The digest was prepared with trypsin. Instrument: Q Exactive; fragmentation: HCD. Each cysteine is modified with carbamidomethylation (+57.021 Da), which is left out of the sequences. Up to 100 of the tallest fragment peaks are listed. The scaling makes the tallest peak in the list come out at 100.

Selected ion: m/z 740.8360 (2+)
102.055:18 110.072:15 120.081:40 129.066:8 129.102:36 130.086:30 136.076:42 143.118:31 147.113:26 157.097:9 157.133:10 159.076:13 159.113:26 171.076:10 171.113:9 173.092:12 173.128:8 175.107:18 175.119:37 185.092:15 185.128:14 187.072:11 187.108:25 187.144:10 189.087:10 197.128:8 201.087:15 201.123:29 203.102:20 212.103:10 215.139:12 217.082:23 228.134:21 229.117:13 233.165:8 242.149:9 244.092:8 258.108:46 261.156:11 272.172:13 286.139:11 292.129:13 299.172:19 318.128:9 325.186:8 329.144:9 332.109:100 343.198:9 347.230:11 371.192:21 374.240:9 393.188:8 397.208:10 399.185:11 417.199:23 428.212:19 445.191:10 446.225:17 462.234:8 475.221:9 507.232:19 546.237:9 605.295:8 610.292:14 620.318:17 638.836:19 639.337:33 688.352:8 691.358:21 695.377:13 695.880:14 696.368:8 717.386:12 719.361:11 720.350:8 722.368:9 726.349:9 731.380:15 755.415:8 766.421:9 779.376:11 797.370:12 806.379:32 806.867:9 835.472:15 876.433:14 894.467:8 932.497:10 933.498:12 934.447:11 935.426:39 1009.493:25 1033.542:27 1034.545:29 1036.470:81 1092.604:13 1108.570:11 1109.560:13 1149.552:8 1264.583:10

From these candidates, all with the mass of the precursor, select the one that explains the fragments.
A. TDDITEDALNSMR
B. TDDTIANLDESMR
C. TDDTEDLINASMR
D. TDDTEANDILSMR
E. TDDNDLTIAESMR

The answer is TDDITEDALNSMR, option A. Matches (b and y ions) = 14 for A, 8 for B, 7 for C, 6 for D and 6 for E.

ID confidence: near certain
Fragment matches: b3 = 332.11; y9 = 1036.47; y8 = 935.43; y1 = 175.12; y7 = 806.38; a4 = 417.20; b2 = 217.08; y6 = 691.36; y4 = 507.23; internal ALN = 299.17; immonium E = 102.06; y5 = 620.32; y11 = 1264.58; b4 = 445.19; a2 = 189.09; b5 = 546.24; y10 = 1149.55; y3 = 393.19